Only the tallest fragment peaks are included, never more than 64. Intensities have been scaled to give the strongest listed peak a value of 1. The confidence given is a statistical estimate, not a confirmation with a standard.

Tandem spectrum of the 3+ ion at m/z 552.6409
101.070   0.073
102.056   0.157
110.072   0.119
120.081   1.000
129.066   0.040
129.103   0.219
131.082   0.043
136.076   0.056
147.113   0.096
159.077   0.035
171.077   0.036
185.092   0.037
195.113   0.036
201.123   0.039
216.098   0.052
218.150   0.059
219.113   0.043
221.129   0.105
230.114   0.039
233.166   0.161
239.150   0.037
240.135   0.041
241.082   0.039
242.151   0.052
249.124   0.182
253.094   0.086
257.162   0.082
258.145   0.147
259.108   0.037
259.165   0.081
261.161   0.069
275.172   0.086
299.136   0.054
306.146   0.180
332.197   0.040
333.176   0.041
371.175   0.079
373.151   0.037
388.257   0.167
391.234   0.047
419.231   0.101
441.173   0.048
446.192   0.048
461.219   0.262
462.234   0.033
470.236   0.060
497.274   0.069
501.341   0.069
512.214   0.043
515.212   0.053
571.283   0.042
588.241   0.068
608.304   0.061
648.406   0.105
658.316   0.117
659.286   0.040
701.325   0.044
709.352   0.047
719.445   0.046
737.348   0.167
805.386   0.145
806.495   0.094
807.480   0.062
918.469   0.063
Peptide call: KYSTQEISAFILQK, secure
Chemical formula: C76H122N18O23 | Share of listed intensity explained: 50% | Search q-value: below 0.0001 | Precursor neutral mass: 1654.901 Da | Order not shown by the fragments: K1-Q5, I7-S8
Peak annotations: [(147.113, "y1"), (275.172, "y2"), (388.257, "y3"), (501.341, "y4"), (648.406, "y5"), (719.445, "y6"), (608.304, "b5"), (737.348, "b6"), (129.103, "y1-18"), (257.162, "y2-18"), (258.145, "y2-17"), (462.234, "b4-18"), (709.352, "a6"), (306.146, "internal SAF"), (332.197, "internal AFI"), (419.231, "internal ISAF"), (446.192, "internal STQE"), (101.070, "imm(Q)"), (102.056, "imm(E)"), (120.081, "imm(F)"), (136.076, "imm(Y)")]
Further peaks fit a co-eluting peptide: EFNTTFIFSTHDAK (3+, m/z 553.27): y2 218.150, y3 333.176, y4 470.236, y5 571.283, y6 658.316, y7 805.386, y8 918.469

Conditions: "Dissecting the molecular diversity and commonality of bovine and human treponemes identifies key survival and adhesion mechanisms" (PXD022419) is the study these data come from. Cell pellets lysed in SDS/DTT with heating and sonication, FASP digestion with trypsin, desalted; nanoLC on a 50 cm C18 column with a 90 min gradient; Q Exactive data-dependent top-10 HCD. Sample conditions: material: cell pellet. The sample was digested using trypsin. Measured on Q Exactive.